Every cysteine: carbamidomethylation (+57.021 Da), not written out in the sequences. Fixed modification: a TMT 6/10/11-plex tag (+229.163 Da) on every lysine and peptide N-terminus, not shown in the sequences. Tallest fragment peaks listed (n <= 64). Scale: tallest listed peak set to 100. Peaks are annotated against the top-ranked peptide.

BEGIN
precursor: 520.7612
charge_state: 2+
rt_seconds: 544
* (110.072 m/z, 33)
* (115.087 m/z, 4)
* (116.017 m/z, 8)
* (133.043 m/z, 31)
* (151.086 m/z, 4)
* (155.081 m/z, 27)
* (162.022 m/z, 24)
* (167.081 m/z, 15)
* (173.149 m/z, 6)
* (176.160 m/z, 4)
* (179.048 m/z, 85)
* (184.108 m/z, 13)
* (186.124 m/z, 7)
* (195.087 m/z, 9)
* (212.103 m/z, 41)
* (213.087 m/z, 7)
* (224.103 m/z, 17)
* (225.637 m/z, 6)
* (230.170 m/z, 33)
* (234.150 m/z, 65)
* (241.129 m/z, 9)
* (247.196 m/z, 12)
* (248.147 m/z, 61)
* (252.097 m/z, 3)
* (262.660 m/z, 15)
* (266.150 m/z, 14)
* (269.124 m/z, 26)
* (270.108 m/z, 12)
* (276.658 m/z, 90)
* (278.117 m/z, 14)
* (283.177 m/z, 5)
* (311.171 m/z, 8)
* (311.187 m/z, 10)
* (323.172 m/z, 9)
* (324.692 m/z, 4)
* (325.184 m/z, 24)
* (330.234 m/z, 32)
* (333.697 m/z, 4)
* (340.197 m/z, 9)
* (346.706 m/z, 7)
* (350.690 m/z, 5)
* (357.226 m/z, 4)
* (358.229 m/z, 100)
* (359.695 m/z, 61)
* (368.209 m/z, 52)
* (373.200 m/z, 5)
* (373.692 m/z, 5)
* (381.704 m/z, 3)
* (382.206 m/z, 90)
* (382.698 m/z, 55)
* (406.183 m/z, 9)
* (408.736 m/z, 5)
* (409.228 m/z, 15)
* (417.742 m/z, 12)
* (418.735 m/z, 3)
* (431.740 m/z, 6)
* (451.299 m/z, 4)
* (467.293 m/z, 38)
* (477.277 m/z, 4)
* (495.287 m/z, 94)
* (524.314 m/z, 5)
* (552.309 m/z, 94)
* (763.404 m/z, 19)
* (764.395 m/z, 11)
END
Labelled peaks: 110.072 is imm(H), 133.043 is imm(C(cam)), 155.081 is int(GP), 179.048 is y1, 184.108 is int(PN-CO), 195.087 is int(HG), 212.103 is int(PN), 230.170 is cleaved tag, 269.124 is int(GPN), 278.117 is y2, 311.171 is int(PNV), 325.184 is b4++, 330.234 is a1, 358.229 is b1, 373.200 is b5-H2O++, 373.692 is b5-NH3++, 382.206 is b5++, 406.183 is int(HGPN), 431.740 is b6++, 467.293 is a2, 477.277 is b2-H2O, 495.287 is b2, 524.314 is a3, 552.309 is b3, 763.404 is b5
Peptide call: QHGPNVC (secure)
Theoretical neutral mass: 1039.5072 Da | Precursor mass error: +0.6 ppm | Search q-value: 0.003 | Protein match: Transforming growth factor-beta-induced protein ig-h3 (TGFBI, Q15582) | Residues: 43-49 | Neutral mass: 1039.508 Da | Specificity: one end was not made by the enzyme | Residues whose order the peaks leave open: none

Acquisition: Source species: Homo sapiens. The sample: run type: fraction series; material: corneal stroma tissue (surgical lenticule); clinical group: myopia; tmt channels: low myopia (3 pools) and high myopia (3 pools); fraction: fraction 2. Peptides were generated by digestion with trypsin. Fragmentation by HCD; spectra measured on Q Exactive.